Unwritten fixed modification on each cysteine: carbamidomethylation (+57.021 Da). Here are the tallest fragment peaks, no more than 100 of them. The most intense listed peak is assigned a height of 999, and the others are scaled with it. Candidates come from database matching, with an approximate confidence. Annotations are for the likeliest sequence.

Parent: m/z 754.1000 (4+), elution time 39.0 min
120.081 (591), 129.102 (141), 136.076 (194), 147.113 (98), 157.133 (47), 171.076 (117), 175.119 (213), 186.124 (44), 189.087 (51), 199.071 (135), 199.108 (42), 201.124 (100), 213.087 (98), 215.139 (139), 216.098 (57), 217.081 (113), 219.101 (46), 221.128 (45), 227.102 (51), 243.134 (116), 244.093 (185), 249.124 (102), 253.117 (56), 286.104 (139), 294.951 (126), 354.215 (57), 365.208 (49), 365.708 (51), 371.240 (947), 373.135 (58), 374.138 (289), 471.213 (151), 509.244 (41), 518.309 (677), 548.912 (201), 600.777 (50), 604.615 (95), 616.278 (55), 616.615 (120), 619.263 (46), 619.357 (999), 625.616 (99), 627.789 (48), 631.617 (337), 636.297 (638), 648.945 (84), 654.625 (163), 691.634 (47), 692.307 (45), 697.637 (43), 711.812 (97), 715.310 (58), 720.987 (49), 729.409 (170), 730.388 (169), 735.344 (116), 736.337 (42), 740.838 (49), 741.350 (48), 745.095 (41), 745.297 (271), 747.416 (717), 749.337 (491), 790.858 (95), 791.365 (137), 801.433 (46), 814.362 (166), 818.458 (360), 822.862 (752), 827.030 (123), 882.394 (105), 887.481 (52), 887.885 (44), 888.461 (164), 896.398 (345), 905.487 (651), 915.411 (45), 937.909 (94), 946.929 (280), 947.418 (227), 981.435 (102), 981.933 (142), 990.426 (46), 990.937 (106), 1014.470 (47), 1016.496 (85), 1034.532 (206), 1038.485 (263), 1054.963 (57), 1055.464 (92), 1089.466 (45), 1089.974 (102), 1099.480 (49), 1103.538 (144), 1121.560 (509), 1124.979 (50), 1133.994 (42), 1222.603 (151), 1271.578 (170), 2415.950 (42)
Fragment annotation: 120.081 -> imm F; 171.076 -> internal TS-H2O; 175.119 -> y1; 186.124 -> y3++; 189.087 -> internal TS; 199.071 -> internal SE-H2O; 199.108 -> internal PE-CO; 216.098 -> a2; 217.081 -> internal SE; 221.128 -> internal FT-CO; 227.102 -> internal PE; 244.093 -> b2; 249.124 -> internal FT; 354.215 -> y3-NH3; 365.208 -> y6-H2O++; 371.240 -> y3; 373.135 -> b3; 374.138 -> internal PEM(ox); 518.309 -> y4; 548.912 -> b14+++; 600.777 -> b10++; 619.357 -> y5; 627.789 -> b11-NH3++; 631.617 -> b16+++; 636.297 -> b11++; 729.409 -> y6-H2O; 730.388 -> y6-NH3; 740.838 -> b13-NH3++; 745.297 -> b6; 747.416 -> y6; 749.337 -> b13++; 801.433 -> y7-NH3; 818.458 -> y7; 822.862 -> b14++; 887.481 -> y8-H2O; 887.885 -> b15-NH3++; 888.461 -> y8-NH3; 896.398 -> b15++; 905.487 -> y8; 937.909 -> b16-H2O++; 946.929 -> b16++; 981.435 -> b17-H2O++; 981.933 -> b17-NH3++; 990.426 -> b17++; 990.937 -> b17++ isotope; 1034.532 -> y9; 1054.963 -> b18++; 1055.464 -> b18++ isotope; 1089.466 -> b19-H2O++; 1089.974 -> b19-H2O++ isotope; 1103.538 -> y10-H2O; 1121.560 -> y10; 1124.979 -> b20-H2O++; 1133.994 -> b20++; 1222.603 -> y11; 1271.578 -> b11
Leading candidate: NEEKEDLRGEAPEM(ox)FTSESAQTFPVR [0.99]
Chemical formula: C127H197N35O48S
Calculated monoisotopic mass: 3012.3771 Da
Mass error: -2.1 ppm
Share of listed intensity explained: 75%
Backbone bonds with an ion: 17 of 25
Species: Homo sapiens
Observed mass: 3012.371 Da

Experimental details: The sample is from Homo sapiens. Digestion: trypsin. Fragmentation type: HCD.